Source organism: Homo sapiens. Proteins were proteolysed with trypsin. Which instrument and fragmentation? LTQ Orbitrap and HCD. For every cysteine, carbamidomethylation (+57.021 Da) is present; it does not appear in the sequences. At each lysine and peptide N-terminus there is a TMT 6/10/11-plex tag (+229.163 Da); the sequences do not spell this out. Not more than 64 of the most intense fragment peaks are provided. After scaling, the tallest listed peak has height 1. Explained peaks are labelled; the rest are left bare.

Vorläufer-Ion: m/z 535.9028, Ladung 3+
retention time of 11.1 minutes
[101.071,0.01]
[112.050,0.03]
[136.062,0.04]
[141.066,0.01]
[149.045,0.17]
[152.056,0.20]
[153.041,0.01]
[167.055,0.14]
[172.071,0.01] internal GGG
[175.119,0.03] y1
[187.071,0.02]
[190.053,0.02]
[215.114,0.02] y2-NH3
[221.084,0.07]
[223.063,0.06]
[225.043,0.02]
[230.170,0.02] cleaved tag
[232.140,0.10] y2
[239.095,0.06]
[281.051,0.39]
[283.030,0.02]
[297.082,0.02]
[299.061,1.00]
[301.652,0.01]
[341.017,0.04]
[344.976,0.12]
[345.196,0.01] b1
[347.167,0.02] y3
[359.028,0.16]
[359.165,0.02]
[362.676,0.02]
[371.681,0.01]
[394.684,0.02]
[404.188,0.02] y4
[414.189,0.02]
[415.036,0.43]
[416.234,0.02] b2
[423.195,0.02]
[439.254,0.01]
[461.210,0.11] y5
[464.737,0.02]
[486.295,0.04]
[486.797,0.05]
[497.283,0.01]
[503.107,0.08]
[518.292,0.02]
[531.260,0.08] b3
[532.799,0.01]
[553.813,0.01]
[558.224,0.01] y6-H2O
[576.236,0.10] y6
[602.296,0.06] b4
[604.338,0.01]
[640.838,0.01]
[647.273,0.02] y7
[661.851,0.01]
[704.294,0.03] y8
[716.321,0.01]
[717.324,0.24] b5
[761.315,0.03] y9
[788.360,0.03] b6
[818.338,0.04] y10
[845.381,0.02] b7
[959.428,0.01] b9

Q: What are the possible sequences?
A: DADADAGGGADGGDGR 0.99

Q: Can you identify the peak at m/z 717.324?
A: m/z 717.324 is due to b5, that is, the first 5 residues (DADAD), charge 1+.

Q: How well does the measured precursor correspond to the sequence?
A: The calculated m/z comes out at 535.9028, for an error of 0.0 ppm.

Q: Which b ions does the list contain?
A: b1, b2, b3, b4, b5, b6, b7 and b9.

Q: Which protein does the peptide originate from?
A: EKC/KEOPS complex subunit LAGE3 (LAGE3, Q14657), residues 3 to 18.